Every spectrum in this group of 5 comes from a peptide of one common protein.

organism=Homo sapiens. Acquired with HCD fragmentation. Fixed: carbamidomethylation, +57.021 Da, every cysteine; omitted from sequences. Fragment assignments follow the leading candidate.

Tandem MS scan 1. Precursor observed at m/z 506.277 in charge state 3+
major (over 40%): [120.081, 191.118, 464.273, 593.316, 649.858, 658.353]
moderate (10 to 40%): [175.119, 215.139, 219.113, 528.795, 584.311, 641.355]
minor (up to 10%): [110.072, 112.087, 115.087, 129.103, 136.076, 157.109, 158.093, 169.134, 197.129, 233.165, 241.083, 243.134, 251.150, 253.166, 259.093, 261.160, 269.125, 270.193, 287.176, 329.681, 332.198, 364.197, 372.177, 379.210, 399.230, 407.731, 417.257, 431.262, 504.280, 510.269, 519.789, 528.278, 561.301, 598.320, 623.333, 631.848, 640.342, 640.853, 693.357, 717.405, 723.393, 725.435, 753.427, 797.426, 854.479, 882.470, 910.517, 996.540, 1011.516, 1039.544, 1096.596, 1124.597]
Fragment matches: 112.087 imm(R-NH3); 120.081 imm(F); 157.109 y1-H2O; 158.093 y1-NH3; 175.119 y1; 191.118 a2; 215.139 LE-CO internal; 219.113 b2; 233.165 FL-CO internal; 241.083 EE-H2O internal; 243.134 LE internal; 259.093 EE internal; 261.160 FL internal; 270.193 LR internal; 329.681 y6++; 332.198 b3; 372.177 LEE internal; 407.731 y7++; 464.273 y8++; 504.280 y4; 519.789 y9-H2O++; 528.278 EELR internal; 528.795 y9++; 561.301 y5; 584.311 y10-H2O++; 593.316 y10++; 640.342 y6-H2O; 640.853 y11-H2O++; 649.858 y11++; 658.353 y6; 723.393 y12++; 797.426 y7-NH3; 910.517 y8-NH3
Peptide: AFLEELRPGSLER (high, 99%)

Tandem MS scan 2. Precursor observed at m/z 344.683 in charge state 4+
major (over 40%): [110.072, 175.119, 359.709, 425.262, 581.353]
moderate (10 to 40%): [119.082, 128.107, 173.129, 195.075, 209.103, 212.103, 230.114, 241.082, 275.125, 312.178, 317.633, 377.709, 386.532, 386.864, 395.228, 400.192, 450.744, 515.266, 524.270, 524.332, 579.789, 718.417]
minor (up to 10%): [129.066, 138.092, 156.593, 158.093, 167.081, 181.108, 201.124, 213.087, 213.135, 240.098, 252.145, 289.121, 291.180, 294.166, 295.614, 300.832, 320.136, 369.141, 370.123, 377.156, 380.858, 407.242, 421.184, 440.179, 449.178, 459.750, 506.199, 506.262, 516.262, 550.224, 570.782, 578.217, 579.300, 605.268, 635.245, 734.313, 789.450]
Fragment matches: 110.072 imm(H); 156.593 y2++; 158.093 y1-NH3; 173.129 a2; 175.119 y1; 181.108 AH-CO internal; 201.124 b2; 209.103 AH internal; 212.103 TQ-H2O internal; 213.135 y3++; 230.114 TQ internal; 291.180 y5++; 294.166 y2-H2O; 312.178 y2; 359.709 y6++; 395.228 y7++; 407.242 HGVL internal; 425.262 y3; 450.744 y8-H2O++; 459.750 y8++; 515.266 y9-H2O++; 524.270 y9++; 524.332 y4; 579.300 y10-H2O++; 579.789 y10-NH3++; 581.353 y5; 718.417 y6; 789.450 y7
Peptide: VTQEEAHGVLHR (high, 99%)

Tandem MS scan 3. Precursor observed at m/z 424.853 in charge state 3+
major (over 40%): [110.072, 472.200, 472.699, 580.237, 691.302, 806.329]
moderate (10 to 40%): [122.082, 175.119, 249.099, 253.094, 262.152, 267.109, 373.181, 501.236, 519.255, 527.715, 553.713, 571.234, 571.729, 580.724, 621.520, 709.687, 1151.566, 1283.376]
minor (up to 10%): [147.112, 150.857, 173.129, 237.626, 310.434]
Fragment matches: 110.072 imm(H); 173.129 a2; 175.119 y1; 249.099 EH-H2O internal; 253.094 HD internal; 262.152 y2; 267.109 EH internal; 373.181 y3-NH3; 472.200 y8++; 519.255 y4; 527.715 y9-H2O++; 571.234 y10-H2O++; 571.729 y10-NH3++; 580.237 y10++; 691.302 y6; 806.329 y7
Peptide: LSEHDGDEQSR (high, 99%)

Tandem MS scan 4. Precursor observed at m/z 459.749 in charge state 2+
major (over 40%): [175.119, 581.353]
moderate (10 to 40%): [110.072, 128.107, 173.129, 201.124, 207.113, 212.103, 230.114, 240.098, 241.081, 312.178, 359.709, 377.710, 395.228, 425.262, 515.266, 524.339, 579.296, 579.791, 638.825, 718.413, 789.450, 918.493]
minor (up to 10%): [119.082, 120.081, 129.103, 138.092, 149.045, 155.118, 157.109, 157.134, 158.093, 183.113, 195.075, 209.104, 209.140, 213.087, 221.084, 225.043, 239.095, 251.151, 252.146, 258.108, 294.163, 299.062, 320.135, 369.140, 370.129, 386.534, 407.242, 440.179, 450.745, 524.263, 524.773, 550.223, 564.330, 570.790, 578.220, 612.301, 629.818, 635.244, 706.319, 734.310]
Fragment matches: 110.072 imm(H); 157.109 y1-H2O; 158.093 y1-NH3; 175.119 y1; 209.104 AH internal; 251.151 LH internal; 312.178 y2; 320.135 b3-H2O; 359.709 y6++; 395.228 y7++; 407.242 HGVL internal; 425.262 y3; 450.745 parent-H2O++; 564.330 y5-NH3; 581.353 y5; 718.413 y6; 789.450 y7; 918.493 parent
Peptide: EAHGVLHR (high, 99%)

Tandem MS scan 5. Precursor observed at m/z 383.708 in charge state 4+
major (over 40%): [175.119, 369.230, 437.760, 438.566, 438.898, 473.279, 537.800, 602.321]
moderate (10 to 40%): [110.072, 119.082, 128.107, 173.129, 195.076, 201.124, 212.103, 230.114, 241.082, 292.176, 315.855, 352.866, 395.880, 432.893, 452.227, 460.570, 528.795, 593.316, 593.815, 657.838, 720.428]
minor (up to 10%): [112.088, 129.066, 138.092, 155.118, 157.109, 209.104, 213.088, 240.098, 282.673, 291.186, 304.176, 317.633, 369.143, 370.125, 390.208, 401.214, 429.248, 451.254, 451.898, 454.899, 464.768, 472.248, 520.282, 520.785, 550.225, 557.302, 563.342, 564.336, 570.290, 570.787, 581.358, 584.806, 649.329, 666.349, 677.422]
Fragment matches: 110.072 imm(H); 112.088 imm(R-NH3); 157.109 y1-H2O; 173.129 a2; 175.119 y1; 201.124 b2; 209.104 AH internal; 212.103 TQ-H2O internal; 230.114 TQ internal; 282.673 y4-NH3++; 291.186 y4++; 292.176 y7+++; 315.855 y8+++; 369.230 y6++; 429.248 y7-NH3++; 437.760 y7++; 451.254 y3-NH3; 464.768 y8-NH3++; 473.279 y8++; 528.795 y9-H2O++; 537.800 y9++; 564.336 y4-NH3; 581.358 y4; 593.316 y10-H2O++; 593.815 y10-H2O++ isotope; 602.321 y10++; 657.838 y11-NH3++; 666.349 y11++; 720.428 y6-NH3
Peptide: VTQEEAHGVLHRR (high, 99%)

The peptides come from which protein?
Coagulation factor VII (F7, P08709).

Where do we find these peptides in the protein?
VTQEEAHGVLHR (46-57), VTQEEAHGVLHRR (46-58), EAHGVLHR (50-57), AFLEELRPGSLER (63-75), LSEHDGDEQSR (273-283).

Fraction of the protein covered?
Sequence coverage is 8% (37 of 466 residues).